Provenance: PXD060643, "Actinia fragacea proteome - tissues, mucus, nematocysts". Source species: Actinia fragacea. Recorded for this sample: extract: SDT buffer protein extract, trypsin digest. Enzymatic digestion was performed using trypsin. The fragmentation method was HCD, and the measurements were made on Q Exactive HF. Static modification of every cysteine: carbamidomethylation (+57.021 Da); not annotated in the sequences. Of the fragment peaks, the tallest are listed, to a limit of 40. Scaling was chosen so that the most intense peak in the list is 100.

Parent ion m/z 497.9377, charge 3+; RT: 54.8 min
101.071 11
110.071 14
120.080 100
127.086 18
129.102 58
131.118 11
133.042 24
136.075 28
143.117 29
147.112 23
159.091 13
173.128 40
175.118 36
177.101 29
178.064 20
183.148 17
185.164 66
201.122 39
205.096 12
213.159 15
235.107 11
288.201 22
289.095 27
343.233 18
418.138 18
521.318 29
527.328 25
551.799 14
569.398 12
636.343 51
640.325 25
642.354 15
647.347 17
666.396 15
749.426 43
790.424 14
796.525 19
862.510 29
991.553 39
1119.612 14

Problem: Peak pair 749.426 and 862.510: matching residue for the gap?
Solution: It works out to 113.084, which fits leucine or isoleucine (L/I) (residue mass 113.084).

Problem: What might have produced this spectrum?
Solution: VLCQELLDAFKR
Chance of being right: 0.99

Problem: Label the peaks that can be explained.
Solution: 120.080 = immonium F; 185.164 = a2; 636.343 = y5; 749.426 = y6; 991.553 = y8; 175.118 = y1; 521.318 = y4; 862.510 = y7; 289.095 = internal CQ; 640.325 = y10^2; 133.042 = immonium C(cam); 418.138 = internal CQE; 213.159 = b2; 551.799 = y9-17^2; 1119.612 = y9; 101.071 = immonium Q

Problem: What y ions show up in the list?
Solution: y1, y4, y5, y6, y7, y8, y9 and y10.

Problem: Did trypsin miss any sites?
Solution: 1: after K11.

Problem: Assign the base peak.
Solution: m/z 120.080 is labelled immonium F, which refers to the immonium ion of phenylalanine.

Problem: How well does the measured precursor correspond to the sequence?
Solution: m/z calculated: 497.9378. Resulting error: -0.2 ppm.